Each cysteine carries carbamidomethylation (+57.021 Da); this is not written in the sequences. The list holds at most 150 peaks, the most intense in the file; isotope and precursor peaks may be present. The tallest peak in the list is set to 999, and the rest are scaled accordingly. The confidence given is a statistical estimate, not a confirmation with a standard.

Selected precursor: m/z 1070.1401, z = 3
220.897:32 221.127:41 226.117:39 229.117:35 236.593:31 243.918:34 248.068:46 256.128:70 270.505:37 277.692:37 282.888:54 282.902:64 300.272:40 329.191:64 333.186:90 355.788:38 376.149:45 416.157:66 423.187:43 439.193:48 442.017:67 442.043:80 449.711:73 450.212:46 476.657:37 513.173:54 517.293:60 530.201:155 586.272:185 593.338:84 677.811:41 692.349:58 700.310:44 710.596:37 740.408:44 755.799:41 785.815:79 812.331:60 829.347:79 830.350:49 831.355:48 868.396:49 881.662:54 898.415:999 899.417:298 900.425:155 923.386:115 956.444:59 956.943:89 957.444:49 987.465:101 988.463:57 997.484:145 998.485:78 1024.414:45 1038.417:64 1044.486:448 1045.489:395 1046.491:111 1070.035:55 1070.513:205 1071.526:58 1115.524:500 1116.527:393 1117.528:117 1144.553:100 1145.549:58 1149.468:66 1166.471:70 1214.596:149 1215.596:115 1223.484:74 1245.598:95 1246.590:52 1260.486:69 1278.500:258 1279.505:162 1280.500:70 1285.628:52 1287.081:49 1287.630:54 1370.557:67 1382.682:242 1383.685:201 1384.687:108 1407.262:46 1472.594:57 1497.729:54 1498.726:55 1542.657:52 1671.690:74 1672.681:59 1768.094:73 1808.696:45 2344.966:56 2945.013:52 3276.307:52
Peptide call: FHSDSSYVDQGFTAEYETFVPTNPCPGR
ID confidence: high
Mods: only the fixed ones; Elemental formula: C142H198N36O48S; Calculated monoisotopic mass: 3207.3880 Da; Matched intensity: 30%; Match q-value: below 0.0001; Protein's organism: Sparus aurata; Precursor neutral mass: 3207.398 Da; Order taken from the database: F1-V8, T13-E15, Y16-E17, P21-T22, P24-C25, P26-R28
Peak labels: {"329.191": "y_3+", "449.711": "y_8++", "450.212": "y_8++ M+1", "586.272": "y_5+", "700.310": "y_6+", "898.415": "y_8+", "899.417": "y_8+ M+1", "900.425": "y_8+ M+2", "923.386": "b_8+", "997.484": "y_9+", "998.485": "y_9+ M+1", "1024.414": "b_18-NH3++", "1038.417": "b_9+", "1144.553": "y_10+", "1145.549": "y_10+ M+1", "1166.471": "b_10+", "1223.484": "b_11+", "1245.598": "y_11+", "1370.557": "b_12+", "1671.690": "b_15+", "1672.681": "b_15+ M+1"}

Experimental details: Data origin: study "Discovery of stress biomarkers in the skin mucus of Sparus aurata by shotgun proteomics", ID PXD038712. Organism of origin: Sparus aurata. Sample details: material: skin mucus; treatment: repeated net-handling. The digest was prepared with trypsin. MS used: Q Exactive.